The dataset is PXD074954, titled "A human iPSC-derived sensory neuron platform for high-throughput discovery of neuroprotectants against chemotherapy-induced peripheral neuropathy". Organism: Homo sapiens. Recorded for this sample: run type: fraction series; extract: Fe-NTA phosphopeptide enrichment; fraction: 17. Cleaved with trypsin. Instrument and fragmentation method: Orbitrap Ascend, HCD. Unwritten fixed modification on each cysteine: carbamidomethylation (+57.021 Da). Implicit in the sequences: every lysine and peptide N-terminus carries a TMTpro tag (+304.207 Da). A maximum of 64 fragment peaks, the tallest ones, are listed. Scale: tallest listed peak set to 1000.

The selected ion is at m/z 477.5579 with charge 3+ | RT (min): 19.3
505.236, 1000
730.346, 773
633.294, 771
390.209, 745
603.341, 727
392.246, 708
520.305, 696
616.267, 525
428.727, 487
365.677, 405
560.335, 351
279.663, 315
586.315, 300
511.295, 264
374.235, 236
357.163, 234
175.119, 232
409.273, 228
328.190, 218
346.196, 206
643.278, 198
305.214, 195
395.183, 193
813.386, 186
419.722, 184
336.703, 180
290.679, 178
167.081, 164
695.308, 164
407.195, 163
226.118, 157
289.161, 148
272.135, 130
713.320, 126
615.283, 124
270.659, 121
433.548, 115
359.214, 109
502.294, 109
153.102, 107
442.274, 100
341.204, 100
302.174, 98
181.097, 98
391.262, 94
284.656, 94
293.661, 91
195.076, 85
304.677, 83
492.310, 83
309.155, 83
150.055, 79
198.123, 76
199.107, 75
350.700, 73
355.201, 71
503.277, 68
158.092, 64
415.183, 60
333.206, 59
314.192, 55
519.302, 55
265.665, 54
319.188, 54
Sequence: SQT[Phospho]PQDTNR
Confidence in the match: 99%
Formula: C48[13C]7H93N16[15N]2O24P | Theoretical neutral mass: 1429.6523 Da | Matched intensity: 59% | Source protein: BCL2/adenovirus E1B 19 kDa protein-interacting protein 3 (BNIP3, Q12983) | Location: 70-78 | Residues whose order the peaks leave open: none
Annotation: 505.24 [y4] | 730.35 [y6] | 633.29 [y5] | 390.21 [y3] | 603.34 [b3-H3PO4] | 392.25 [b1] | 520.31 [b2] | 616.27 [y5-NH3] | 365.68 [y6++] | 357.16 [y6-NH3++] | 175.12 [y1] | 305.21 [tag ion] | 813.39 [y7-H3PO4] | 407.20 [y7-H3PO4++] | 226.12 [internal PQ] | 289.16 [y2] | 272.14 [y2-NH3] | 713.32 [y6-NH3] | 615.28 [y5-H2O] | 502.29 [b2-H2O] | 492.31 [a2] | 198.12 [internal PQ-CO] | 503.28 [b2-NH3] | 158.09 [y1-NH3]